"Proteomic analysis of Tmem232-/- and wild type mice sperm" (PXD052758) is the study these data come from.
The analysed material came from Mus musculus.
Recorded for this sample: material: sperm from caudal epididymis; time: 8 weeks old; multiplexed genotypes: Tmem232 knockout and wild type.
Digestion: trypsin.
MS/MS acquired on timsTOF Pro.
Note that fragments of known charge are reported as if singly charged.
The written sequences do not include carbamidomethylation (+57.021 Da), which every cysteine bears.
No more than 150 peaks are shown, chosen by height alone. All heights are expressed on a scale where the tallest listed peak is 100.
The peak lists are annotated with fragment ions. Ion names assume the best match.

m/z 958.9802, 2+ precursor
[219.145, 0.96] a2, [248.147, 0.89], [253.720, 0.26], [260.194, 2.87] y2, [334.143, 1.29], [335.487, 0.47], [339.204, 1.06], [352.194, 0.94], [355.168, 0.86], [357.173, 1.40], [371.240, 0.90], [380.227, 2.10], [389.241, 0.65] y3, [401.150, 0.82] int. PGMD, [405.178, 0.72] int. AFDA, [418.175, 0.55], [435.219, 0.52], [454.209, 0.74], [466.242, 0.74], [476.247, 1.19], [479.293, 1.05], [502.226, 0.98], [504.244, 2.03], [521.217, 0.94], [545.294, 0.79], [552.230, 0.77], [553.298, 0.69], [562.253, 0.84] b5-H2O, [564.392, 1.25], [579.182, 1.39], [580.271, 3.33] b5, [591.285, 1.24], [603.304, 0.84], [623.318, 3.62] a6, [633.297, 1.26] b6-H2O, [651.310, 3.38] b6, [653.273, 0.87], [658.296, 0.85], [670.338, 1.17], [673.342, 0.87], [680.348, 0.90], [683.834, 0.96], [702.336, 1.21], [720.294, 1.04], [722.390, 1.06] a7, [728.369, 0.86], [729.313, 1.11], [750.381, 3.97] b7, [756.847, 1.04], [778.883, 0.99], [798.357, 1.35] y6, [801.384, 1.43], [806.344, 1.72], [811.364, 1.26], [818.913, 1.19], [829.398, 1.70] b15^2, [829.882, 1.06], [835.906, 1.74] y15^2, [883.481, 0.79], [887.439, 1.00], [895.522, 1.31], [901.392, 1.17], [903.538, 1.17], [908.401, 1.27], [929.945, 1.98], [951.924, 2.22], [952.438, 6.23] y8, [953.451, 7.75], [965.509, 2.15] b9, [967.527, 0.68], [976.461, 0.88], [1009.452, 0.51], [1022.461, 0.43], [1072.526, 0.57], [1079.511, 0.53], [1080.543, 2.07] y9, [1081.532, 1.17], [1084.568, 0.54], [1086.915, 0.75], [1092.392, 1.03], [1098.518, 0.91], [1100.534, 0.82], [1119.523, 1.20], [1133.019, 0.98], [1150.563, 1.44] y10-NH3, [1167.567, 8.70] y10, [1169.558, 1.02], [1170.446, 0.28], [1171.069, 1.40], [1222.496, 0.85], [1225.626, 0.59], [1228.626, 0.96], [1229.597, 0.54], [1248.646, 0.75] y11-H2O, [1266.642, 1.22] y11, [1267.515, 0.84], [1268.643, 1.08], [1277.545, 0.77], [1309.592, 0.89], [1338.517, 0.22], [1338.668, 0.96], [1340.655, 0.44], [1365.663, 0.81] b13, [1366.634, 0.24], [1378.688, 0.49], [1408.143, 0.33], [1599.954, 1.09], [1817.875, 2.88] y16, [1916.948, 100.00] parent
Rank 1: VFAFDAVSKPGMDYELK
ID confidence: firm
PTMs: none
Elemental formula: C89H133N19O26S
Calculated monoisotopic mass: 1915.9390 Da
Matched intensity: 64%
Cleavages seen: 11 of 16
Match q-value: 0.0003
Protein: Probable E3 ubiquitin-protein ligase IRF2BPL (Irf2bpl, Q8K3X4)
Organism: Mus musculus
Order not fixed by the main ion series: A3-D5, P10-G11, M12-D13, L16-K17